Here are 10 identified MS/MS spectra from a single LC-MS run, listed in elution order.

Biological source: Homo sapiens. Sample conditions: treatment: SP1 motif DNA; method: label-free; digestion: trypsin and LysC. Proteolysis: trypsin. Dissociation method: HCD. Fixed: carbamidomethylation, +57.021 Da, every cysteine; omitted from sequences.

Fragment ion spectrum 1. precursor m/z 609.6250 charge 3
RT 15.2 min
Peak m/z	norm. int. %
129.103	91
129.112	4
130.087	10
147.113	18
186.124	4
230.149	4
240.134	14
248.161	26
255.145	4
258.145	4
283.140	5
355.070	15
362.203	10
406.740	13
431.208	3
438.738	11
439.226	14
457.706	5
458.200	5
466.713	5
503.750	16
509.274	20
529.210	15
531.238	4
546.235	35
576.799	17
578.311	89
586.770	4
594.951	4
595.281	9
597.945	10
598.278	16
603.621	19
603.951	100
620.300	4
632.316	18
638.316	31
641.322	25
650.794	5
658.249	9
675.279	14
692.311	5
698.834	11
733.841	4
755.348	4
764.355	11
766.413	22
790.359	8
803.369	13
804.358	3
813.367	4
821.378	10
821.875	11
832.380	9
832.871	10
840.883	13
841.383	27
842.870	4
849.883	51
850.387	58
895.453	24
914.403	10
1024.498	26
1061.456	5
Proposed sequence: KGNMDEKEEKEFNTK 0.99
Fragment ions: y1 = 147.113, y2 = 248.161, y3 = 362.203, y4 = 509.274, y5 = 638.316, y6 = 766.413, y7 = 895.453, y8 = 1024.498, y9^2 = 576.799, y10^2 = 641.322, y11^2 = 698.834, y12^2 = 764.355, y13^2 = 821.378, y14^2 = 849.883, b2 = 186.124, b4 = 431.208, b5 = 546.235, b6 = 675.279, b7 = 803.369, b8^2 = 466.713, b9 = 1061.456, b9^2 = 531.238, b10^2 = 595.281, b13^2 = 790.359, b14^2 = 840.883, y1-H2O = 129.103, y1-NH3 = 130.087, y2-H2O = 230.149, y5-H2O = 620.300, y7-H2O^2 = 439.226, y8-H2O^2 = 503.750, y10-H2O^2 = 632.316, y12-H2O^2 = 755.348, b3-NH3 = 283.140, b5-NH3 = 529.210, b6-NH3 = 658.249, b8-H2O = 914.403, b8-H2O^2 = 457.706, b8-NH3^2 = 458.200, b10-NH3^2 = 586.770, b11-H2O^2 = 650.794, precursor-H2O^3 = 603.621, precursor-NH3^3 = 603.951, EK-H2O internal = 240.134, EK internal = 258.145, y13^2 13C = 821.875, y14^2 13C = 850.387

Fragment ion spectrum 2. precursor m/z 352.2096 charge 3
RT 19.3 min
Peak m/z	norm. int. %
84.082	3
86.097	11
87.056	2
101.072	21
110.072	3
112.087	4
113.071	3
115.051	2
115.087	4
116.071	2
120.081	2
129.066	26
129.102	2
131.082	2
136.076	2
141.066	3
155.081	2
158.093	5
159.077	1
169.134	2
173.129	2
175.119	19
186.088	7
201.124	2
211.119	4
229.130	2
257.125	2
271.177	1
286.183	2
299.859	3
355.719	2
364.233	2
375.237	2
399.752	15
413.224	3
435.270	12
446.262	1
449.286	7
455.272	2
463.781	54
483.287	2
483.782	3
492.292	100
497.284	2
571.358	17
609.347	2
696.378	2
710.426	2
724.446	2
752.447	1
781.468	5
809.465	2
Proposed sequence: AGGAARPVSLR 0.99
Fragment ions: y1 = 175.119, y3 = 375.237, y5 = 571.358, y5^2 = 286.183, y6^2 = 364.233, y7^2 = 399.752, y8^2 = 435.270, y9^2 = 463.781, y10^2 = 492.292, b2 = 129.066, b3 = 186.088, b4 = 257.125, y2-NH3 = 271.177, y6-NH3 = 710.426, y6-NH3^2 = 355.719, y7-NH3 = 781.468, y9-NH3^2 = 455.272, y10-H2O^2 = 483.287, y10-NH3^2 = 483.782, a2 = 101.072, a3 = 158.093, a4 = 229.130, GG-CO internal = 87.056, GG internal = 115.051, SL-CO internal = 173.129, SL internal = 201.124, imm. L/I = 86.097, imm. R-NH3 = 112.087

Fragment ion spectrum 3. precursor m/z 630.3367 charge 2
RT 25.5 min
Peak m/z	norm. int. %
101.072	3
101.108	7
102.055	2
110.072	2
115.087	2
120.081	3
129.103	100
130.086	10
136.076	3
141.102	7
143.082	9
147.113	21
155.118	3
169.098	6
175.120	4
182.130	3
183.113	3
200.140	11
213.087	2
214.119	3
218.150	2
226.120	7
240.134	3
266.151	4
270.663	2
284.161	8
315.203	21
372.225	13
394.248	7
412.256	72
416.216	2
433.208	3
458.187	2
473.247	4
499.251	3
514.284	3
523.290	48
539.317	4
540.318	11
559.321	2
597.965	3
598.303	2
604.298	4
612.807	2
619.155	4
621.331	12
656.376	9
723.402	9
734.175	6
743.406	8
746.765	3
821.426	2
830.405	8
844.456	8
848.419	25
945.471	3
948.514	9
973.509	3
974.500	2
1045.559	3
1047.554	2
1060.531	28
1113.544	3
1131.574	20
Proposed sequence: KASETSPFPPAK 0.99
Fragment ions: y1 = 147.113, y2 = 218.150, y3 = 315.203, y4 = 412.256, y5 = 559.321, y6 = 656.376, y7 = 743.406, y8 = 844.456, y9 = 973.509, y10 = 1060.531, y11 = 1131.574, b2 = 200.140, b4 = 416.216, b6 = 604.298, b8 = 848.419, b9 = 945.471, b11 = 1113.544, y1-H2O = 129.103, y1-NH3 = 130.086, y4-H2O = 394.248, b2-H2O = 182.130, b2-NH3 = 183.113, b5-H2O = 499.251, b8-H2O = 830.405, a1 = 101.108, precursor-H2O^2 = 621.331, PA-CO internal = 141.102, PA internal = 169.098, PPA internal = 266.151, TSPF internal = 433.208, imm. E = 102.055, imm. F = 120.081

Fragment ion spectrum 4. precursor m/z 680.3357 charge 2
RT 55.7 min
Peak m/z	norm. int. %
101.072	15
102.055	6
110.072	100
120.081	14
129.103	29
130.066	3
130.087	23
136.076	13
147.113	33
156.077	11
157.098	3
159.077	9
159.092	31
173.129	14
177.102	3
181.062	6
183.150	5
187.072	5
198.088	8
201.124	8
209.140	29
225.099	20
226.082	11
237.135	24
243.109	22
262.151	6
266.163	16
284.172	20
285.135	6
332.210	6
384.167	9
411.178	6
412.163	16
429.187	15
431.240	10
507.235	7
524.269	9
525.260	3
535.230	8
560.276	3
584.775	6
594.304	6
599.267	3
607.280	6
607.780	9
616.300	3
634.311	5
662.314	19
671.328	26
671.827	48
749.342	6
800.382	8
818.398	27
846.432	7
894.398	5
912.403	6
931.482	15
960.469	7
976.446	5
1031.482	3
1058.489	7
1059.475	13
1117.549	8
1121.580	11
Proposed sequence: QNWLHSYFHK 0.99
Fragment ions: y1 = 147.113, y2 = 284.172, y3 = 431.240, y4 = 594.304, y6 = 818.398, y7 = 931.482, y8 = 1117.549, y9^2 = 616.300, b2 = 243.109, b3 = 429.187, b9^2 = 607.280, y1-H2O = 129.103, y1-NH3 = 130.087, y2-H2O = 266.163, y6-H2O = 800.382, b2-H2O = 225.099, b2-NH3 = 226.082, b3-H2O = 411.178, b3-NH3 = 412.163, b4-H2O = 524.269, b5-NH3 = 662.314, b6-NH3 = 749.342, b7-NH3 = 912.403, b8-H2O = 1058.489, b8-NH3 = 1059.475, a1 = 101.072, precursor-H2O^2 = 671.328, precursor-NH3^2 = 671.827, FH internal = 285.135, HSYF internal = 535.230, imm. H = 110.072, imm. F = 120.081, imm. Y = 136.076, imm. W = 159.092, b9^2 13C = 607.780

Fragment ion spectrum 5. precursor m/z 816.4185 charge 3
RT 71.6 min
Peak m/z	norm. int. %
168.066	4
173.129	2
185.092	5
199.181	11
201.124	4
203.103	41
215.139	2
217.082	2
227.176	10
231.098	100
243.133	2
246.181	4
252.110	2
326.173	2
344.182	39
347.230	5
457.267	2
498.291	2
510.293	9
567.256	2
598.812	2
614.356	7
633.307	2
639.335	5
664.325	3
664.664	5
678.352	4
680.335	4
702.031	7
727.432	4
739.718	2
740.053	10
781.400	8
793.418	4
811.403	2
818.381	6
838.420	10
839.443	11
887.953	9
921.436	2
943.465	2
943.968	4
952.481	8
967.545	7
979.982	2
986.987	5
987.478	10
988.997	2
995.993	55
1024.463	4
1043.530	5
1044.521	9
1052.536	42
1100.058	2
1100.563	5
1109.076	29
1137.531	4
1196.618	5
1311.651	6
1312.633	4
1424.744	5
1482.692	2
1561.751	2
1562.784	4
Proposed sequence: TEIISEVNHLDNDKSIEYTVK 0.99
Fragment ions: y2 = 246.181, y3 = 347.230, y4 = 510.293, y5 = 639.335, y7 = 839.443, y8 = 967.545, y10 = 1196.618, y10^2 = 598.812, y11 = 1311.651, y12 = 1424.744, y13^2 = 781.400, y14^2 = 838.420, y15^2 = 887.953, y16^2 = 952.481, y17^2 = 995.993, y18^2 = 1052.536, y19^2 = 1109.076, y19^3 = 739.718, b2 = 231.098, b3 = 344.182, b4 = 457.267, y16-H2O^2 = 943.465, y16-NH3^2 = 943.968, y17-H2O^2 = 986.987, y17-NH3^2 = 987.478, y18-H2O^2 = 1043.530, y19-NH3^2 = 1100.563, b3-H2O = 326.173, a2 = 203.103, IS-CO internal = 173.129, II-CO internal = 199.181, IS internal = 201.124, EI-CO internal = 215.139, SE internal = 217.082, II internal = 227.176, EI internal = 243.133, NH internal = 252.110

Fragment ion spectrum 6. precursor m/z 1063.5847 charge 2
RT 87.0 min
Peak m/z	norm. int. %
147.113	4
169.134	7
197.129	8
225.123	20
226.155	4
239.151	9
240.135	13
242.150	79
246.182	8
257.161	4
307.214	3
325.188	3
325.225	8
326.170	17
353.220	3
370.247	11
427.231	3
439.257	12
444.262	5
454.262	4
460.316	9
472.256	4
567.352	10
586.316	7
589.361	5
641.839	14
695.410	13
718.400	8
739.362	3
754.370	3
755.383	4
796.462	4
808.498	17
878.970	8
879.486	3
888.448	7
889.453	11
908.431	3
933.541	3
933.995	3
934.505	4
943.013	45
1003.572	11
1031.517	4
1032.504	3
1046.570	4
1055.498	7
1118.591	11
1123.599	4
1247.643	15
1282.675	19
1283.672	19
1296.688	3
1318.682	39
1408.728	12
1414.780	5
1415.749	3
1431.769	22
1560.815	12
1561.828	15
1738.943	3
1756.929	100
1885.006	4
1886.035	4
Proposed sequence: LQKPVEIAEDATLEETLVK 0.99
Fragment ions: y1 = 147.113, y2 = 246.182, y4 = 460.316, y5 = 589.361, y6 = 718.400, y9 = 1003.572, y10 = 1118.591, y11 = 1247.643, y12 = 1318.682, y13 = 1431.769, y14 = 1560.815, y16 = 1756.929, y16^2 = 878.970, y17 = 1885.006, y17^2 = 943.013, b2 = 242.150, b3 = 370.247, b6 = 695.410, b7 = 808.498, b10 = 1123.599, y16-H2O = 1738.943, y17-NH3^2 = 934.505, b2-NH3 = 225.123, b3-NH3 = 353.220, PV-CO internal = 169.134, PV internal = 197.129, KP internal = 226.155, QK internal = 257.161, KPV internal = 325.225, PVE internal = 326.170, PVEI internal = 439.257, y14 13C = 1561.828

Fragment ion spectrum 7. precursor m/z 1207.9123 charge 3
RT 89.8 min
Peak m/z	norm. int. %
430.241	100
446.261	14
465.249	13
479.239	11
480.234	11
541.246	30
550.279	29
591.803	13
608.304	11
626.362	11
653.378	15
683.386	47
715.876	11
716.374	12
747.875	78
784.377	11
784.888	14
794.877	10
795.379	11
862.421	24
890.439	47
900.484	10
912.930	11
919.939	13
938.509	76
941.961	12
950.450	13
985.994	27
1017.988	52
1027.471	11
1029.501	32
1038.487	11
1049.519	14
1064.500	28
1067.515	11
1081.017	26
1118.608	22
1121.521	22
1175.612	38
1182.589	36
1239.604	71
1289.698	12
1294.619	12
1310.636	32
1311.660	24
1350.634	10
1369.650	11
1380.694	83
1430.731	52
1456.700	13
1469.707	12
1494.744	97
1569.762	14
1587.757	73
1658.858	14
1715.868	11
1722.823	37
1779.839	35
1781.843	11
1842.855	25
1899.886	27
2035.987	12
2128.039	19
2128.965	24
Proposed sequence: APPFHPPGPMPSVGSMPSAGPMPSAGPM(ox)PSAGPVPSAR 0.90
Fragment ions: y4 = 430.241, y6 = 626.362, y7 = 683.386, y10 = 938.509, y12 = 1182.589, y12^2 = 591.803, y13 = 1239.604, y14 = 1310.636, y16 = 1494.744, y16^2 = 747.875, y18 = 1722.823, y19 = 1779.839, y19^2 = 890.439, y22^2 = 1017.988, b5 = 550.279, b10 = 1029.501, b14 = 1369.650, b15 = 1456.700, b16 = 1587.757, b19 = 1842.855, b20 = 1899.886, b20^2 = 950.450, b22^2 = 1064.500, y11-H2O = 1067.515, y13-CH4SO = 1175.612, y16-CH4SO = 1430.731, y16-CH4SO^2 = 715.876, y22-CH4SO^2 = 985.994, b13-H2O = 1294.619, b16-H2O = 1569.762, b19-H2O^2 = 912.930, PPFH internal = 479.239, PSAGPM internal = 541.246, y16-CH4SO^2 13C = 716.374

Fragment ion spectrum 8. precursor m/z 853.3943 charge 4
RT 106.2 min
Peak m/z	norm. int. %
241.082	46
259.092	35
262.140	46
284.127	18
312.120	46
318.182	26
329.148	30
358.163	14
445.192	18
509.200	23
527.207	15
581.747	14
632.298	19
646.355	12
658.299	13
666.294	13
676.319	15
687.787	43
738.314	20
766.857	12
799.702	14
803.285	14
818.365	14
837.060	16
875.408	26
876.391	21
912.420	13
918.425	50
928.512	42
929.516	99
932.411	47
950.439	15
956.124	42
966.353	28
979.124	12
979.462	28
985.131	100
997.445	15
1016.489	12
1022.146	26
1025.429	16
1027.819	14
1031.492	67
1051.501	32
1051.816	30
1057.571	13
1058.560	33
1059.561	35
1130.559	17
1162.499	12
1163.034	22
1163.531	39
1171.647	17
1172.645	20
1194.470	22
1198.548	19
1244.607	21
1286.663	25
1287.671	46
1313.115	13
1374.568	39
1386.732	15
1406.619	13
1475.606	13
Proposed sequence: EEAQSLEDLAGFKELFQTPDHTEESTTDDK 0.99
Fragment ions: y2 = 262.140, y6 = 666.294, y9 = 1025.429, y10 = 1162.499, y10^2 = 581.747, y12 = 1374.568, y12^2 = 687.787, y13 = 1475.606, y13^2 = 738.314, y16^2 = 932.411, y20^2 = 1163.034, y21^2 = 1198.548, y22^3 = 837.060, y23^3 = 875.408, y24^3 = 918.425, y25^3 = 956.124, y26^3 = 985.131, y27^3 = 1027.819, y28^3 = 1051.501, b2 = 259.092, b6 = 658.299, b2-H2O = 241.082, b3-H2O = 312.120, b5-H2O = 527.207, b9-H2O = 997.445, EAQ internal = 329.148, LED internal = 358.163, SLED internal = 445.192, y20^2 13C = 1163.531

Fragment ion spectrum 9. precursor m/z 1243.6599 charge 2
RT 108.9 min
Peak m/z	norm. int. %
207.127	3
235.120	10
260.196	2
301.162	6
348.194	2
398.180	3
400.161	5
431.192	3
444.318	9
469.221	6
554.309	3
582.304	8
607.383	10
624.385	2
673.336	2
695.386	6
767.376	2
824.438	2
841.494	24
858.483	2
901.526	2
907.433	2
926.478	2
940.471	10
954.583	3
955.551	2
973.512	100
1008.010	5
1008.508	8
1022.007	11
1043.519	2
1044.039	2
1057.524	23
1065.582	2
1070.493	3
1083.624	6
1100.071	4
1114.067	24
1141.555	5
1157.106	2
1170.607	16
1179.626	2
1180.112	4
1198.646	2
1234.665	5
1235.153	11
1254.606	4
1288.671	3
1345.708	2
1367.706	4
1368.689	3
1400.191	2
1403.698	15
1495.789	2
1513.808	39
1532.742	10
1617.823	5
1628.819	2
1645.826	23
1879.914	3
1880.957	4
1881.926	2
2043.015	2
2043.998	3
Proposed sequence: GSRPLLSFDPAFDELPHYALLK 0.99
Fragment ions: y2 = 260.196, y4 = 444.318, y5 = 607.383, y7 = 841.494, y8 = 954.583, y9 = 1083.624, y10 = 1198.646, y11 = 1345.708, y13 = 1513.808, b3 = 301.162, b6 = 624.385, b8 = 858.483, b9 = 973.512, b12 = 1288.671, b13 = 1403.698, b14 = 1532.742, b15 = 1645.826, b17^2 = 940.471, b18 = 2043.015, b18^2 = 1022.007, b19^2 = 1057.524, b20^2 = 1114.067, b21^2 = 1170.607, y13-H2O = 1495.789, a15 = 1617.823, precursor-H2O^2 = 1234.665, precursor-NH3^2 = 1235.153, PH-CO internal = 207.127, PH internal = 235.120, LSF internal = 348.194, PHY internal = 398.180, FDPA internal = 431.192, PHYA internal = 469.221, PHYAL internal = 582.304, PHYALL internal = 695.386

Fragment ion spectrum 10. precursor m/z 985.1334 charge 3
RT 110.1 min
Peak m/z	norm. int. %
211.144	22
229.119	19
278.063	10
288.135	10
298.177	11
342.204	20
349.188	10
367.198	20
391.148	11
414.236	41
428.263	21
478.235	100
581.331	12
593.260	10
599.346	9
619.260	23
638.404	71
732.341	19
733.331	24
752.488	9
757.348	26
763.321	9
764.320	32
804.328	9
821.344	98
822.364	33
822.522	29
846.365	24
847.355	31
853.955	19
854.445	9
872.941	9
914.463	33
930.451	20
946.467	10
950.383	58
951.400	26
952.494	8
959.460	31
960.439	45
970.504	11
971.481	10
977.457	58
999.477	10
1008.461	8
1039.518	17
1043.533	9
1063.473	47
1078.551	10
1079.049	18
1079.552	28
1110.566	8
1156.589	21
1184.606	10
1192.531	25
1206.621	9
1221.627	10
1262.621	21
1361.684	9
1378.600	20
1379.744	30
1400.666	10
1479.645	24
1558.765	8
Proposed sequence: IGEDFSNTIPISSLTWELEGGNDPM(ox)SK 0.90
Fragment ions: y4 = 478.235, y5 = 593.260, y7 = 764.320, y8 = 821.344, y9 = 950.383, y10 = 1063.473, y11 = 1192.531, y12 = 1378.600, y13 = 1479.645, b7 = 763.321, b9 = 977.457, b13 = 1361.684, y4-CH4SO = 414.236, y8-CH4SO = 757.348, y8-NH3 = 804.328, y10-CH4SO = 999.477, b8-H2O = 846.365, b8-NH3 = 847.355, b9-H2O = 959.460, b9-NH3 = 960.439, b15-NH3 = 1558.765, IP internal = 211.144, TW internal = 288.135, PIS internal = 298.177